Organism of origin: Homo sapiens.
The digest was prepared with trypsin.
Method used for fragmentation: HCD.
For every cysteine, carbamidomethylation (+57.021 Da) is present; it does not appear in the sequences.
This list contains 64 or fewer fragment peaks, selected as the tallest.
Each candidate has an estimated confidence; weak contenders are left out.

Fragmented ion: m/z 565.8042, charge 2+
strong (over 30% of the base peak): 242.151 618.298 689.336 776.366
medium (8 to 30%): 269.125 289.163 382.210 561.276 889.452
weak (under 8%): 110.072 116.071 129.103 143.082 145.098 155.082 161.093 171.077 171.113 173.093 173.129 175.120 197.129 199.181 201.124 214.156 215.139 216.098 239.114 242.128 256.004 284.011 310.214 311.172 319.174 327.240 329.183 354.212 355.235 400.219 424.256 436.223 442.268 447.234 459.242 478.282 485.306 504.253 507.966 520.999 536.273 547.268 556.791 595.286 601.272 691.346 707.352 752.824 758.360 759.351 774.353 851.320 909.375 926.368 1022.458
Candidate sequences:
  AGLLSAGGGGAGSR (99%)
PTMs: none
Calculated mass: 1129.5840 Da
Error: +8.7 ppm
Explained intensity: 73%
Backbone bonds with an ion: 9 of 13
Source protein: C-Jun-amino-terminal kinase-interacting protein 1 (MAPK8IP1, Q9UQF2)
Taxon: Homo sapiens
Assignments: 171.113 (GL internal) | 173.129 (LS-28 internal) | 175.120 (y1) | 201.124 (LS internal) | 214.156 (a3) | 216.098 (SAG internal) | 242.151 (b3) | 319.174 (y3) | 327.240 (a4) | 329.183 (LSAG internal) | 355.235 (b4) | 424.256 (b5-18) | 436.223 (y11-18^2) | 442.268 (b5) | 447.234 (y5) | 504.253 (y6) | 556.791 (precursor-18^2) | 561.276 (y7) | 601.272 (y8-17) | 618.298 (y8) | 689.336 (y9) | 758.360 (y10-18) | 776.366 (y10) | 889.452 (y11)